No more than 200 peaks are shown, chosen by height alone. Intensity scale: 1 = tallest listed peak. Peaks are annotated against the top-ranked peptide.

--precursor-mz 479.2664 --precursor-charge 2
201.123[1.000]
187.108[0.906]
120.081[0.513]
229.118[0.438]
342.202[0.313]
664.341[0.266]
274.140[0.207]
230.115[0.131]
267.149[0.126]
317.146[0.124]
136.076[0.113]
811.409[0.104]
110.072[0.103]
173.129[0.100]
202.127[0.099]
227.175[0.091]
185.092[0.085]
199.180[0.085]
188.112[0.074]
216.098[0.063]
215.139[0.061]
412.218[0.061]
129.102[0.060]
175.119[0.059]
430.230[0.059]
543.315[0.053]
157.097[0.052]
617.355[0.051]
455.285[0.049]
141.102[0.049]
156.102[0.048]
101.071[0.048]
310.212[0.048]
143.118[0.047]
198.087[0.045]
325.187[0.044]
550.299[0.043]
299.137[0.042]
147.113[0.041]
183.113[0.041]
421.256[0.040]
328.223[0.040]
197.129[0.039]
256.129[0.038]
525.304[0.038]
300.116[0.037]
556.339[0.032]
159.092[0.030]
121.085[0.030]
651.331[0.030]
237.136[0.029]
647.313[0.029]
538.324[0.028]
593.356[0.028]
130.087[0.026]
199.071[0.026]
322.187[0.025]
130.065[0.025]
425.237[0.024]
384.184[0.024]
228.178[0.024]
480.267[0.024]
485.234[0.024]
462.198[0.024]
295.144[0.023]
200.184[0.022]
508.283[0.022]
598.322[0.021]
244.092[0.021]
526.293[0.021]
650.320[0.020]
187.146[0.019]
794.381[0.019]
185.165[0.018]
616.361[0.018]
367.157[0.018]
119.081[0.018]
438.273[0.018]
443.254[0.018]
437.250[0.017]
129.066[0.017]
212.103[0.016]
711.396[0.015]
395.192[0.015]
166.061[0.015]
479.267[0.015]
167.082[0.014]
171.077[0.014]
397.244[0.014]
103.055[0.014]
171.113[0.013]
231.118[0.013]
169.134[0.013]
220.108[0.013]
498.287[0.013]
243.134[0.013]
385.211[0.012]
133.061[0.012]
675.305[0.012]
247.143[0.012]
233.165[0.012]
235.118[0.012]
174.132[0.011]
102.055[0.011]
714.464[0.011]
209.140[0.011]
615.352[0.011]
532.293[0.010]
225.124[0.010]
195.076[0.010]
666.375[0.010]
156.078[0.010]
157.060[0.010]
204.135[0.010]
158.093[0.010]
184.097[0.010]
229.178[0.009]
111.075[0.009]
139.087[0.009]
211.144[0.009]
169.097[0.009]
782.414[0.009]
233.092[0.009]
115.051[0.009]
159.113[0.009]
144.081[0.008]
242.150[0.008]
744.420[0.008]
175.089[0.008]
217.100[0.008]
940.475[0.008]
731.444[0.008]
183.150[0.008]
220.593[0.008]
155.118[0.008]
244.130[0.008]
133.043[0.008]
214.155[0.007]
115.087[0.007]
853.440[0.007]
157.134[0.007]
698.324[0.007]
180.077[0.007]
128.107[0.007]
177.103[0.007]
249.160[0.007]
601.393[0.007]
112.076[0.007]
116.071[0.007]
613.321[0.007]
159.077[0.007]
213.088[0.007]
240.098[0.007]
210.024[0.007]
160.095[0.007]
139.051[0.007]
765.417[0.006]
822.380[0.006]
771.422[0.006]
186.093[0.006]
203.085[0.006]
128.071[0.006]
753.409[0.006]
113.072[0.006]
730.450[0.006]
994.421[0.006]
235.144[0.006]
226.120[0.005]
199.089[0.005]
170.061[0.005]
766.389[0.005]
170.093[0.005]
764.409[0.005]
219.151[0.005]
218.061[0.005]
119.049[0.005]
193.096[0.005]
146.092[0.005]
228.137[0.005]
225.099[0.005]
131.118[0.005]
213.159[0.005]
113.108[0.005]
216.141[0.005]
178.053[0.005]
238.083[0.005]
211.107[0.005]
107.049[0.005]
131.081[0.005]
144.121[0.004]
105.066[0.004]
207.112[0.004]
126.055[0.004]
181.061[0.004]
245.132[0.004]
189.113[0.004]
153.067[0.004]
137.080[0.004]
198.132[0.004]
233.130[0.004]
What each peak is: y2 +PA = 187.108, y3 +S = 274.140, b2 +EI = 243.134, b3 +V = 342.202, b4 +L = 455.285, b5 +T = 556.339, b7 +QS = 771.422, y2-18 = 169.097, y3-18 = 256.129, y4-18 = 384.184, y5-18 = 485.234, y6-18 = 598.322, b2-18 = 225.124, b5-18 = 538.324, b6-18 = 666.375, b7-18 = 753.409, a1 = 102.055, a2 = 215.139, precursor(2+) = 479.267, int. TQS-18 = 299.137, int. TQS = 317.146, int. LTQS = 430.230, Q immonium = 101.071, y2 iso1 = 188.112, y2 iso2 = 189.113, a2 iso1 = 216.141
Possible identities: {"EIVLTQSPA": "99%"}
Elemental formula: C42H72N10O15 | Matched intensity: 27% | Cleavages seen: 6 of 8 | Precursor neutral mass: 956.518 Da | Specificity: one end was not made by the enzyme

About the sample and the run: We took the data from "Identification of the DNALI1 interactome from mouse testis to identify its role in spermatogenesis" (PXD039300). This one is from Mus musculus. Anti-DNALI1 immunoprecipitation from mouse testis was analysed by LC-MS/MS to identify DNALI1-interacting proteins during spermatogenesis. Testis from Dnali1 knockout mice served as the negative control for the wild-type pull-down. Conditions of this sample: material: testis; genotype: wild type; treatment: anti-DNALI1 immunoprecipitation; extract: anti-DNALI1 immunoprecipitate; method: Orbitrap Fusion HCD DDA. Enzyme used for proteolysis: trypsin. Fragment m/z values are singly charged equivalents where a charge could be assigned, and as recorded otherwise.